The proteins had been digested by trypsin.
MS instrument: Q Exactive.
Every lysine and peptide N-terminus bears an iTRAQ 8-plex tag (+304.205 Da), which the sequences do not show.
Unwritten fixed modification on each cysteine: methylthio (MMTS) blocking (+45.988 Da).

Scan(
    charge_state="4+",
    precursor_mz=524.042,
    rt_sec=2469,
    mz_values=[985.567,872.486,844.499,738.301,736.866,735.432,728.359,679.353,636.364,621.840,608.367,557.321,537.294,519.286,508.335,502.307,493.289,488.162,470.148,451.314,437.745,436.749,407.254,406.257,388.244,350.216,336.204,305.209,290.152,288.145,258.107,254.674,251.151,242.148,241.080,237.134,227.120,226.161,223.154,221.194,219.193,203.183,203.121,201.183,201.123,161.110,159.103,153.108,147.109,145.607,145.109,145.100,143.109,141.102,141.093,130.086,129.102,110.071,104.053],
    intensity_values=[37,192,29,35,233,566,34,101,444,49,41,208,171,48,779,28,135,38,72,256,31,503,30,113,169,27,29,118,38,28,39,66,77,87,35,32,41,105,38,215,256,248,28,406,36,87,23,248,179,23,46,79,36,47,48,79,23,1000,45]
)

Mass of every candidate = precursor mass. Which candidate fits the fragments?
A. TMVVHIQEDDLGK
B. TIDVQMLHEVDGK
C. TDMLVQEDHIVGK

A, sequence TMVVHIQEDDLGK. The b and y ion matches total 16 for A, 6 for B and 5 for C.

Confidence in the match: near certain, 99%
Matched peaks: 104.05 (imm M); 110.07 (imm H); 226.16 (y1^2); 237.13 (int VH); 242.15 (int IQ); 254.67 (y2^2); 258.11 (int QE); 305.21 (tag ion); 350.22 (int VHI); 406.26 (b1); 436.75 (b5^2); 451.31 (y1); 488.16 (int QEDD); 493.29 (b6^2); 508.34 (y2); 519.29 (b2-18); 537.29 (b2); 557.32 (b7^2); 608.37 (a3); 621.84 (b8^2); 636.36 (b3); 679.35 (b9^2); 728.36 (b10-17^2); 735.43 (b4); 736.87 (b10^2); 844.50 (a5); 872.49 (b5); 985.57 (b6)